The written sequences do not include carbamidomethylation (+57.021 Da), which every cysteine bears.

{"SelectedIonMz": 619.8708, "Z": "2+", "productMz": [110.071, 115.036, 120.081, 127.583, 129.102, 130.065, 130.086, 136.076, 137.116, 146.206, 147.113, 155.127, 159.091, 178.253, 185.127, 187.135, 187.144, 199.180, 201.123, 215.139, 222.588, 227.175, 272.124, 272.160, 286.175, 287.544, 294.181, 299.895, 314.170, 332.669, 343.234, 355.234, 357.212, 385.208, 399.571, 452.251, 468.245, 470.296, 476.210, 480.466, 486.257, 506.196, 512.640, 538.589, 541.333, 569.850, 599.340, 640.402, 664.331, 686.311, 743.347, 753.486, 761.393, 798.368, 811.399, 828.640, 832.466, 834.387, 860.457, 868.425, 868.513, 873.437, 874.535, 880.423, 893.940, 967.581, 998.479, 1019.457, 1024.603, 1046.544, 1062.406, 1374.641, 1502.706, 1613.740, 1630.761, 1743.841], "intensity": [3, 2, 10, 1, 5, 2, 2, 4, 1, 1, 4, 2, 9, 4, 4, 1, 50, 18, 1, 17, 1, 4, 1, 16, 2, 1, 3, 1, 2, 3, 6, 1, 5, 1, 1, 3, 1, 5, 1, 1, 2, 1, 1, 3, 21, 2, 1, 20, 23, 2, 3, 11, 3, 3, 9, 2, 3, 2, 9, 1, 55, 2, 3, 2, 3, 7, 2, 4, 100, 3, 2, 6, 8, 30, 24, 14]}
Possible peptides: {"TLGVDLVALATR(+10)": "99%"}
Chemical formula: C48[13C]6H97N11[15N]4O17
Calculated monoisotopic mass: 1237.7270 Da
Precursor error: +0.1 ppm
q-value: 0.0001
Protein match: Multifunctional protein CAD (CAD, P27708)
Organism: Homo sapiens
Order not fixed by the main ion series: T1-L2
Fragment assignments: y1 185.13 | y2 286.18 | y3 357.21 | y4 470.30 | y5 541.33 | y6 640.40 | y7 753.49 | y8 868.51 | y9 967.58 | y10 1024.60 | b2 215.14 | b3 272.16 | b5 486.26 | b6 599.34 | b5-H2O 468.25 | a2 187.14 | internal GVD 272.12 | internal VALA 355.23 | internal LGVD 385.21

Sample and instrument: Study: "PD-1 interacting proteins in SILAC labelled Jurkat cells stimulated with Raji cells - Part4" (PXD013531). The sample was sourced from Homo sapiens. Conditions of this sample: strain: Jurkat T cells with heavy-labelled Raji B cells; material: PD-1-OST affinity-purified complexes from cell lysate; extract: Strep-Tactin affinity purification. The sample was digested using trypsin. For these measurements the instrument was Orbitrap Fusion Lumos. Charge deconvolution was applied to those fragments whose charge was readable.